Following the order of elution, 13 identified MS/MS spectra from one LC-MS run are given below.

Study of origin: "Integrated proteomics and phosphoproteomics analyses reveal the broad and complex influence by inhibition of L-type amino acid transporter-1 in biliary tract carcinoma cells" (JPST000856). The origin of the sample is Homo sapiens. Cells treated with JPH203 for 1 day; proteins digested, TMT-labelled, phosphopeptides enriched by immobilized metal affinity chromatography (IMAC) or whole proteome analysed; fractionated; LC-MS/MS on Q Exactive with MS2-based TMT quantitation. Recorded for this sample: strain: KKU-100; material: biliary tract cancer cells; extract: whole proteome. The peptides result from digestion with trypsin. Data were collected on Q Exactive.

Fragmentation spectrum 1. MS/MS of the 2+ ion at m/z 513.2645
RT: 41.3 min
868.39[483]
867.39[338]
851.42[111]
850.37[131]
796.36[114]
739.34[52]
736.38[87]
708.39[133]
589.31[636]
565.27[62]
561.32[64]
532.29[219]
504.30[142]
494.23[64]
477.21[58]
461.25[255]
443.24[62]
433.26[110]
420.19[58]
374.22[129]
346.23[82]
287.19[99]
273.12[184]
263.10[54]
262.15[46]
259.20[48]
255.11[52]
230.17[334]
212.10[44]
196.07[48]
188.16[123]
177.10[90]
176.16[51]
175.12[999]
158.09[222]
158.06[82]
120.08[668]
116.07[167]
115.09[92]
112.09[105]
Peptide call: [TMT6plex]-GSSAGFDR
Est. probability: 99%
Modifications: a TMT 6/10/11-plex tag on the N-terminus
Matched intensity: 71%
Bond coverage: 7 of 7
Measured neutral mass: 1024.514 Da
Order taken from the database: none
Fragment annotation: [(175.12, "y(1)"), (494.23, "y(4)"), (565.27, "y(5)"), (739.34, "y(7)"), (287.19, "b(1)"), (374.22, "b(2)"), (461.25, "b(3)"), (532.29, "b(4)"), (589.31, "b(5)"), (736.38, "b(6)"), (158.09, "y(1)-NH3"), (273.12, "y(2)-NH3"), (420.19, "y(3)-NH3"), (477.21, "y(4)-NH3"), (443.24, "b(3)-H2O"), (259.20, "a(1)"), (346.23, "a(2)"), (433.26, "a(3)"), (504.30, "a(4)"), (561.32, "a(5)"), (708.39, "a(6)"), (263.10, "internal-FD"), (112.09, "imm. R-NH3"), (120.08, "imm. F"), (230.17, "intact tag")]

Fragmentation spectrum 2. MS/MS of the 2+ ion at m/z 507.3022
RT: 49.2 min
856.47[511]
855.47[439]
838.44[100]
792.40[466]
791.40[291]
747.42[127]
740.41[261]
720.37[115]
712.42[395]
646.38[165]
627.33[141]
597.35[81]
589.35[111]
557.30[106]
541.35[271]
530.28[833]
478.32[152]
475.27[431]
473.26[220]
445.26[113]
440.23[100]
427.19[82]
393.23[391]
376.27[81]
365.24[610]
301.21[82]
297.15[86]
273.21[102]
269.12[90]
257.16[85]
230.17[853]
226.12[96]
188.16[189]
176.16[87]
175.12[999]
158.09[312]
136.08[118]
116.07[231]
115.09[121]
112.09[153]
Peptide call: [TMT6plex]-GGEGPLVR
Est. probability: 99%
Modifications: a TMT 6/10/11-plex tag on the N-terminus
Matched intensity: 45%
Bond coverage: 5 of 7
Measured neutral mass: 1012.590 Da
Order taken from the database: G1-E3
Fragment annotation: [(175.12, "y(1)"), (541.35, "y(5)"), (473.26, "b(3)"), (530.28, "b(4)"), (627.33, "b(5)"), (740.41, "b(6)"), (158.09, "y(1)-NH3"), (257.16, "y(2)-NH3"), (445.26, "a(3)"), (712.42, "a(6)"), (112.09, "imm. R-NH3"), (230.17, "intact tag")]

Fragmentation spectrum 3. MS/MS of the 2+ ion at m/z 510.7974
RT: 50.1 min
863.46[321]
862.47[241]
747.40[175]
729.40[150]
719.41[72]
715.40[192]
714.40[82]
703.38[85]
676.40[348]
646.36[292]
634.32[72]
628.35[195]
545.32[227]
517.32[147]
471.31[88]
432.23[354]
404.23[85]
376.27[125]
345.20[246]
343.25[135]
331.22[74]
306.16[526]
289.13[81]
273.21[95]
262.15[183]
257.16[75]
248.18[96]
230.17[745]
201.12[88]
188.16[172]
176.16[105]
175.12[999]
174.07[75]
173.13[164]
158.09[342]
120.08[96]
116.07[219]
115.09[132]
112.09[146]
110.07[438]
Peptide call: [TMT6plex]-DSITTVR
Est. probability: 99%
Modifications: a TMT 6/10/11-plex tag on the N-terminus
Matched intensity: 57%
Bond coverage: 6 of 6
Measured neutral mass: 1019.580 Da
Order taken from the database: none
Fragment annotation: [(175.12, "y(1)"), (676.40, "y(6)"), (345.20, "b(1)"), (432.23, "b(2)"), (545.32, "b(3)"), (646.36, "b(4)"), (747.40, "b(5)"), (158.09, "y(1)-NH3"), (257.16, "y(2)-NH3"), (628.35, "b(4)-H2O"), (729.40, "b(5)-H2O"), (404.23, "a(2)"), (517.32, "a(3)"), (719.41, "a(5)"), (173.13, "internal-SI-CO"), (201.12, "internal-SI"), (112.09, "imm. R-NH3"), (230.17, "intact tag")]

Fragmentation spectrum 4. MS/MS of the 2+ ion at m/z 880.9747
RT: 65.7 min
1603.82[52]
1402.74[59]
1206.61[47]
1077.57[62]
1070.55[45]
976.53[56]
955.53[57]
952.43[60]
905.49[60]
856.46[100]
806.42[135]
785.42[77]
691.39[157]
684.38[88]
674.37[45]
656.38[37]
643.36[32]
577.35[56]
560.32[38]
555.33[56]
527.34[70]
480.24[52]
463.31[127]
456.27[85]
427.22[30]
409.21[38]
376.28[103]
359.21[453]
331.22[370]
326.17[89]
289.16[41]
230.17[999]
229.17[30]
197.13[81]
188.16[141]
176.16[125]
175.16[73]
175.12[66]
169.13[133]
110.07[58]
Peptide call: [TMT6plex]-EPVETAVDNNSK[TMT6plex]
Est. probability: 99%
Modifications: a TMT 6/10/11-plex tag on the N-terminus and a TMT 6/10/11-plex tag on K12
Matched intensity: 83%
Bond coverage: 11 of 11
Measured neutral mass: 1759.935 Da
Order taken from the database: none
Fragment annotation: [(376.28, "y(1)"), (463.31, "y(2)"), (577.35, "y(3)"), (691.39, "y(4)"), (806.42, "y(5)"), (905.49, "y(6)"), (976.53, "y(7)"), (1077.57, "y(8)"), (1206.61, "y(9)"), (1402.74, "y(11)"), (359.21, "b(1)"), (456.27, "b(2)"), (555.33, "b(3)"), (684.38, "b(4)"), (785.42, "b(5)"), (856.46, "b(6)"), (955.53, "b(7)"), (1070.55, "b(8)"), (560.32, "y(3)-NH3"), (674.37, "y(4)-NH3"), (331.22, "a(1)"), (527.34, "a(3)"), (656.38, "a(4)"), (169.13, "internal-PV-CO"), (197.13, "internal-PV"), (326.17, "internal-PVE"), (427.22, "internal-PVET"), (230.17, "intact tag")]

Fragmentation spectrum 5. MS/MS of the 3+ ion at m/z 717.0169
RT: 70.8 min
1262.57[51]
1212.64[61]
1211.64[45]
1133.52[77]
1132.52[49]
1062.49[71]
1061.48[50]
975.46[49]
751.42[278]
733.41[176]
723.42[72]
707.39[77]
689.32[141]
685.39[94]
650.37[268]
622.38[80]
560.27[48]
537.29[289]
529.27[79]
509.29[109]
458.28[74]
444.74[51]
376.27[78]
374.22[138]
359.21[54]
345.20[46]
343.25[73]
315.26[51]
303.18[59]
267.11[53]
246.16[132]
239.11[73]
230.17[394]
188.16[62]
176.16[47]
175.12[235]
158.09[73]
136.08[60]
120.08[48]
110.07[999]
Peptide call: [TMT6plex]-GSYLTHEASGLDEQGEAR
Est. probability: 99%
Modifications: a TMT 6/10/11-plex tag on the N-terminus
Matched intensity: 76%
Bond coverage: 11 of 17
Measured neutral mass: 2148.029 Da
Order taken from the database: G1-S2, S9-D12, Q14-E16
Fragment annotation: [(175.12, "y(1)"), (246.16, "y(2)"), (560.27, "y(5)"), (689.32, "y(6)"), (1061.48, "y(10)"), (1132.52, "y(11)"), (374.22, "b(2)"), (537.29, "b(3)"), (650.37, "b(4)"), (751.42, "b(5)"), (444.74, "b(6)(2+)"), (158.09, "y(1)-NH3"), (733.41, "b(5)-H2O"), (509.29, "a(3)"), (622.38, "a(4)"), (723.42, "a(5)"), (239.11, "internal-TH"), (267.11, "internal-HE"), (110.07, "imm. H"), (136.08, "imm. Y"), (230.17, "intact tag")]

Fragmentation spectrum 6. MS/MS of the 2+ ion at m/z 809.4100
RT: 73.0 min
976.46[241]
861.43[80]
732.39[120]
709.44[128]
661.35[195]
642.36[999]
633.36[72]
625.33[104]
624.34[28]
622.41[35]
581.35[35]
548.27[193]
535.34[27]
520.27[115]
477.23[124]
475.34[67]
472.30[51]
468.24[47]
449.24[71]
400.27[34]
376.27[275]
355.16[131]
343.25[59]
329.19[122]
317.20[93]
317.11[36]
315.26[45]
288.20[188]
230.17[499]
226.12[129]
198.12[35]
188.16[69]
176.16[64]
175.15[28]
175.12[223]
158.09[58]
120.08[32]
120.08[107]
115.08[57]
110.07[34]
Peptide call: [TMT6plex]-SC[Carbamidomethyl]ALAEDPQELR
Est. probability: 99%
Modifications: a TMT 6/10/11-plex tag on the N-terminus and carbamidomethylation on C2
Matched intensity: 74%
Bond coverage: 9 of 11
Measured neutral mass: 1616.805 Da
Order taken from the database: P8-E10
Fragment annotation: [(175.12, "y(1)"), (288.20, "y(2)"), (642.36, "y(5)"), (317.20, "b(1)"), (477.23, "b(2)"), (548.27, "b(3)"), (661.35, "b(4)"), (732.39, "b(5)"), (861.43, "b(6)"), (976.46, "b(7)"), (158.09, "y(1)-NH3"), (624.34, "y(5)-H2O"), (625.33, "y(5)-NH3"), (449.24, "a(2)"), (520.27, "a(3)"), (633.36, "a(4)"), (198.12, "internal-PQ-CO"), (226.12, "internal-PQ"), (355.16, "internal-PQE"), (468.24, "internal-PQEL"), (230.17, "intact tag")]

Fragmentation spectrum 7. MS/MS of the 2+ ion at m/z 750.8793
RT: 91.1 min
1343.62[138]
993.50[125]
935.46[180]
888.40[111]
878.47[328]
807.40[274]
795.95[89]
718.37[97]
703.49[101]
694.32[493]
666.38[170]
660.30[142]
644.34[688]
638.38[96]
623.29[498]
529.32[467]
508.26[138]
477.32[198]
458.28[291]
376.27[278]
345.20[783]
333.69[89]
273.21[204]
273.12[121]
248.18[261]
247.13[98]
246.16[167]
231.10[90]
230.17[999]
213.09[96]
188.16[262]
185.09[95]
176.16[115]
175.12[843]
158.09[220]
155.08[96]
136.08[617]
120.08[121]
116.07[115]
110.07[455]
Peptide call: [TMT6plex]-YDDAIQLYDR
Est. probability: 99%
Modifications: a TMT 6/10/11-plex tag on the N-terminus
Matched intensity: 45%
Bond coverage: 6 of 9
Measured neutral mass: 1499.744 Da
Order taken from the database: Y1-D2, L7-D9
Fragment annotation: [(175.12, "y(1)"), (878.47, "y(7)"), (993.50, "y(8)"), (508.26, "b(2)"), (623.29, "b(3)"), (694.32, "b(4)"), (807.40, "b(5)"), (935.46, "b(6)"), (158.09, "y(1)-NH3"), (273.12, "y(2)-NH3"), (136.08, "imm. Y"), (230.17, "intact tag")]

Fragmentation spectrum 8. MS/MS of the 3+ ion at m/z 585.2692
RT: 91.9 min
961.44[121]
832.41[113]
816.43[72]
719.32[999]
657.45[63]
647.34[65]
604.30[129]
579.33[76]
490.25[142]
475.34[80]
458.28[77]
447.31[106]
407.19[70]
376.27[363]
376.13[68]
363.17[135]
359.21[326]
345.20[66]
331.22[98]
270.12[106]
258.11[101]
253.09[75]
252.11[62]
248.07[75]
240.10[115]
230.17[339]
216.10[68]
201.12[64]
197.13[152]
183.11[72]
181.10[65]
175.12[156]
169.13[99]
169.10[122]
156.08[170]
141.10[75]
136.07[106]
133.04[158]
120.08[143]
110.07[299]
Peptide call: [TMT6plex]-EMNDIEQIC[Carbamidomethyl]SQAS
Est. probability: 99%
Modifications: a TMT 6/10/11-plex tag on the N-terminus and carbamidomethylation on C9
Matched intensity: 43%
Bond coverage: 6 of 12
Measured neutral mass: 1752.786 Da
Order taken from the database: Q7-S13
Fragment annotation: [(359.21, "b(1)"), (490.25, "b(2)"), (604.30, "b(3)"), (719.32, "b(4)"), (832.41, "b(5)"), (961.44, "b(6)"), (331.22, "a(1)"), (376.13, "internal-C[Carbamidomethyl]SQ"), (133.04, "imm. C(cam)"), (230.17, "intact tag")]

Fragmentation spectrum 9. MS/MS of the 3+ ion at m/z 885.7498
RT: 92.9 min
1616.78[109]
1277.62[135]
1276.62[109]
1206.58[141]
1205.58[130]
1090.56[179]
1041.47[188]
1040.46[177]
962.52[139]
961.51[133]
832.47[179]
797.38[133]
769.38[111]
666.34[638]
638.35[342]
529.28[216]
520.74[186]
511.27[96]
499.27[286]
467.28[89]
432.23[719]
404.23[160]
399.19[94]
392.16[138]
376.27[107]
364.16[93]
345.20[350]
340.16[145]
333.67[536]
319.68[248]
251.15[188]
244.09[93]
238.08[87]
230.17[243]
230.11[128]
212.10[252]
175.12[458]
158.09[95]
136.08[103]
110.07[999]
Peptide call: [TMT6plex]-DSPHMQDPNQADEEAMTQIIR
Est. probability: 99%
Modifications: a TMT 6/10/11-plex tag on the N-terminus
Matched intensity: 84%
Bond coverage: 12 of 20
Measured neutral mass: 2654.228 Da
Order taken from the database: Q6-D7, P8-Q10, A15-I20
Fragment annotation: [(175.12, "y(1)"), (832.47, "y(7)"), (961.51, "y(8)"), (1090.56, "y(9)"), (1205.58, "y(10)"), (1276.62, "y(11)"), (345.20, "b(1)"), (432.23, "b(2)"), (529.28, "b(3)"), (666.34, "b(4)"), (333.67, "b(4)(2+)"), (797.38, "b(5)"), (399.19, "b(5)(2+)"), (1040.46, "b(7)"), (520.74, "b(7)(2+)"), (158.09, "y(1)-NH3"), (511.27, "b(3)-H2O"), (404.23, "a(2)"), (638.35, "a(4)"), (769.38, "a(5)"), (212.10, "internal-PN"), (230.11, "internal-TQ"), (244.09, "internal-QD"), (340.16, "internal-PNQ"), (110.07, "imm. H"), (230.17, "intact tag"), (962.52, "y(8) M+1"), (1041.47, "b(7) M+1"), (1206.58, "y(10) M+1"), (1277.62, "y(11) M+1")]

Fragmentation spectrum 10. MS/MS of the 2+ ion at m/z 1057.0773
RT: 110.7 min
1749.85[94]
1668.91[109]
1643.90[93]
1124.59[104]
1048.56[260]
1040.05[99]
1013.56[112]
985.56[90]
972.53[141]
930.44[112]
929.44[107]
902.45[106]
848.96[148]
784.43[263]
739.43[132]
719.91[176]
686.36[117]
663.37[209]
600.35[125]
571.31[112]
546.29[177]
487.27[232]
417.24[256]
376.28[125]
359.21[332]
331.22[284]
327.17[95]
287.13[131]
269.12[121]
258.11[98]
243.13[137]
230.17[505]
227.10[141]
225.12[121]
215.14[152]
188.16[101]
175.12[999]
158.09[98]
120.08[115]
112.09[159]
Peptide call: [TMT6plex]-EQLRQEQALLEEIER
Est. probability: 99%
Modifications: a TMT 6/10/11-plex tag on the N-terminus
Matched intensity: 78%
Bond coverage: 10 of 14
Measured neutral mass: 2112.140 Da
Order taken from the database: R4-E6, A8-L9, I13-E14
Fragment annotation: [(175.12, "y(1)"), (417.24, "y(3)"), (546.29, "y(4)"), (972.53, "y(8)"), (359.21, "b(1)"), (487.27, "b(2)"), (600.35, "b(3)"), (1013.56, "b(6)"), (571.31, "b(7)(2+)"), (663.37, "b(9)(2+)"), (719.91, "b(10)(2+)"), (784.43, "b(11)(2+)"), (848.96, "b(12)(2+)"), (158.09, "y(1)-NH3"), (287.13, "y(2)-NH3"), (739.43, "b(4)-NH3"), (1124.59, "b(7)-NH3"), (331.22, "a(1)"), (985.56, "a(6)"), (1048.56, "p-NH3(2+)"), (215.14, "internal-LE-CO"), (225.12, "internal-LE-H2O"), (243.13, "internal-LE"), (258.11, "internal-QE"), (112.09, "imm. R-NH3"), (230.17, "intact tag")]

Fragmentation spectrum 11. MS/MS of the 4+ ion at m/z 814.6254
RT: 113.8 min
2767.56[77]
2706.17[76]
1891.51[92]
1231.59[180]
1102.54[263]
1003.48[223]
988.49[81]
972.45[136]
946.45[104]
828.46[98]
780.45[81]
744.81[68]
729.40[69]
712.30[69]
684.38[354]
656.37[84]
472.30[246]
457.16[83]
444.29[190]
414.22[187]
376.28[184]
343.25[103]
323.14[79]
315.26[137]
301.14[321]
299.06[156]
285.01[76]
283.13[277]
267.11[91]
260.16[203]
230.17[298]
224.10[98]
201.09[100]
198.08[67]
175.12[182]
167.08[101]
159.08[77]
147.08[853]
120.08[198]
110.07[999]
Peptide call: [TMT6plex]-IEPDMMGVEHGFETASHEGEAGPSAEALQ
Est. probability: 90%
Modifications: a TMT 6/10/11-plex tag on the N-terminus
Matched intensity: 62%
Bond coverage: 10 of 28
Measured neutral mass: 3254.472 Da
Order taken from the database: P3-D4, H10-G19, E20-A27
Fragment annotation: [(147.08, "y(1)"), (260.16, "y(2)"), (972.45, "y(10)"), (343.25, "b(1)"), (472.30, "b(2)"), (684.38, "b(4)"), (946.45, "b(6)"), (1003.48, "b(7)"), (1102.54, "b(8)"), (1231.59, "b(9)"), (315.26, "a(1)"), (159.08, "internal-AS"), (201.09, "internal-EA"), (267.11, "internal-EH"), (110.07, "imm. H"), (120.08, "imm. F"), (230.17, "intact tag")]

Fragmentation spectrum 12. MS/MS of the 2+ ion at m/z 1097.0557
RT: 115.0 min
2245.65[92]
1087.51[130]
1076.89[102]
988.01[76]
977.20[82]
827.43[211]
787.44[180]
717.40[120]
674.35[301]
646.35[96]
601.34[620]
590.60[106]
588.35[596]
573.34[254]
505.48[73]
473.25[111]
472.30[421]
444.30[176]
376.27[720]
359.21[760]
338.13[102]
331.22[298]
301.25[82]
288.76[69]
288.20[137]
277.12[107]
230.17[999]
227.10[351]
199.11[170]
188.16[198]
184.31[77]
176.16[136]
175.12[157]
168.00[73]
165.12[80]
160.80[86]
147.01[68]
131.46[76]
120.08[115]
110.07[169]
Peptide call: [TMT6plex]-ELEPEMEFEIEPDK[TMT6plex]
Est. probability: 99%
Modifications: a TMT 6/10/11-plex tag on the N-terminus and a TMT 6/10/11-plex tag on K14
Matched intensity: 69%
Bond coverage: 8 of 13
Measured neutral mass: 2192.097 Da
Order taken from the database: P4-E5, M6-E7, F8-I10, P12-D13
Fragment annotation: [(376.27, "y(1)"), (588.35, "y(3)"), (717.40, "y(4)"), (359.21, "b(1)"), (472.30, "b(2)"), (601.34, "b(3)"), (827.43, "b(5)"), (1087.51, "b(7)"), (331.22, "a(1)"), (444.30, "a(2)"), (573.34, "a(3)"), (199.11, "internal-EP-CO"), (227.10, "internal-EP"), (277.12, "internal-EF"), (120.08, "imm. F"), (230.17, "intact tag")]

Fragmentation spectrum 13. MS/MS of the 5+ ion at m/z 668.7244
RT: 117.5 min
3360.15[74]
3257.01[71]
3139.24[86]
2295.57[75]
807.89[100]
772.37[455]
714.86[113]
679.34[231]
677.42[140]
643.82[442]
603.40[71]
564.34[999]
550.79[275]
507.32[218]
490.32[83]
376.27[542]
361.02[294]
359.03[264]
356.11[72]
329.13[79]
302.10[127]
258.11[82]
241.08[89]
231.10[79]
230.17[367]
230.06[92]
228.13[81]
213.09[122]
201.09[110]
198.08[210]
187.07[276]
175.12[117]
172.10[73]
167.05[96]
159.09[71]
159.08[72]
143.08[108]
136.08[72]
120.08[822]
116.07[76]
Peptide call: [TMT6plex]-LREEEVDADAADAAAAEEEDGEFLGMK[TMT6plex]
Est. probability: 90%
Modifications: a TMT 6/10/11-plex tag on the N-terminus and a TMT 6/10/11-plex tag on K27
Matched intensity: 70%
Bond coverage: 10 of 26
Measured neutral mass: 3338.586 Da
Order taken from the database: L1-D7, A8-D9, A14-F23
Fragment annotation: [(376.27, "y(1)"), (507.32, "y(2)"), (564.34, "y(3)"), (677.42, "y(4)"), (550.79, "b(7)(2+)"), (643.82, "b(9)(2+)"), (679.34, "b(10)(2+)"), (714.86, "b(11)(2+)"), (772.37, "b(12)(2+)"), (807.89, "b(13)(2+)"), (143.08, "internal-AA"), (159.08, "internal-DA-CO"), (187.07, "internal-DA"), (201.09, "internal-AE"), (258.11, "internal-ADA"), (302.10, "internal-DAD"), (120.08, "imm. F"), (230.17, "intact tag")]